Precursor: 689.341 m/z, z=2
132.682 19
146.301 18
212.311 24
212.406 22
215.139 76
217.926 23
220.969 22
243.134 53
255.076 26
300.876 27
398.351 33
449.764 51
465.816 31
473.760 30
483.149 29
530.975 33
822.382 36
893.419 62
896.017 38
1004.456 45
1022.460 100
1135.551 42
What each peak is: a2+ 215.139, b2+ 243.134, y7+ 822.382, y8+ 893.419, y9-H2O+ 1004.456, y9+ 1022.460, y10+ 1135.551
ID: ELIEAQTSETEK
Certainty: 0.90
Could also be: nothing close
Mods: none
Chemical formula: C57H96N14O25
Calculated monoisotopic mass: 1376.6671 Da
Bond coverage: 4 of 11
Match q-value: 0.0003
Source protein: AT2G24420 protein (At2g24420, Q9ZQ26)
Precursor neutral mass: 1376.667 Da

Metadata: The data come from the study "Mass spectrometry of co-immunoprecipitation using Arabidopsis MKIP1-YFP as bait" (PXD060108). Organism(s): Arabidopsis thaliana. The sample: strain: Col-0; extract: anti-YFP co-immunoprecipitate. Digest: trypsin. Data were collected on Q Exactive. Fragments with a clear isotope pattern were recalculated as singly charged ions.